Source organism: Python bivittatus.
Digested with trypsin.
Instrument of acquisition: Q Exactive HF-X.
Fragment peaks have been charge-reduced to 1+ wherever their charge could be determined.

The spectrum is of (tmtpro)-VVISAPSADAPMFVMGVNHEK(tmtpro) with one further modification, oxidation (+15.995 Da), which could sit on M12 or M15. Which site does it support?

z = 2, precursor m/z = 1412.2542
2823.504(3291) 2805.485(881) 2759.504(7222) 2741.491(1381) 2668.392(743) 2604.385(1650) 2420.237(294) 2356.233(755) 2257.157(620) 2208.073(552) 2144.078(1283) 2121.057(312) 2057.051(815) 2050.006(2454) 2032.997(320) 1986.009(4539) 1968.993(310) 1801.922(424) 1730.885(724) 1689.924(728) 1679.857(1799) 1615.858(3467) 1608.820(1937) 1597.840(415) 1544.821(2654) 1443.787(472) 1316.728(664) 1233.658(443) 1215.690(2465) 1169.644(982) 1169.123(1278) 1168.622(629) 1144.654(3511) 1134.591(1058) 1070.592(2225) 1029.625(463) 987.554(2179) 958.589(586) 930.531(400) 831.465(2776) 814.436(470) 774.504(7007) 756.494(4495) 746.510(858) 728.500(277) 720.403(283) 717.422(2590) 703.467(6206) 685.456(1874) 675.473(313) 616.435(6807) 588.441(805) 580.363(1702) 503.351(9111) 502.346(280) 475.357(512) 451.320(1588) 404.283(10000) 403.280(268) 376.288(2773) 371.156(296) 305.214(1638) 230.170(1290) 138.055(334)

Site: M15. Peptide: (tmtpro)-VVISAPSADAPMFVM(ox)GVNHEK(tmtpro). Take y7 at 1134.591, b12 at 1443.787 and b14 at 1689.924: this evidence fits M15 and not M12.

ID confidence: very high, 99%
Peak assignments: 404.283 b1, 503.351 b2, 774.504 b5, 616.435 b3, 703.467 b4, 1986.009 y16-CH4SO, 756.494 b5-H2O, 1144.654 b9, 1615.858 y12-CH4SO, 2823.504 p, 831.465 y4, 376.288 a1, 1544.821 y11-CH4SO, 717.422 y3, 1215.690 b10, 2050.006 y16, 1070.592 y7-CH4SO, 987.554 y6, 1608.820 y11, 685.456 b4-H2O, 1679.857 y12, 580.363 y2, 305.214 whole tag, 451.320 y1, 2144.078 y18-CH4SO, 1134.591 y7, 746.510 a5, 2057.051 y17-CH4SO, 588.441 a3, 2356.233 y20-CH4SO, 1689.924 b14, 1730.885 y13-CH4SO, 1316.728 y9-CH4SO, 2257.157 y19-CH4SO, 958.589 b7, 2208.073 y18, 475.357 a2, 1443.787 b12, 814.436 y4-NH3, 1029.625 b8, 1233.658 y8, 1801.922 y14-CH4SO, 930.531 y5, 2032.997 y16-NH3, 675.473 a4, 2121.057 y17, 371.156 PSAD internal, 2420.237 y20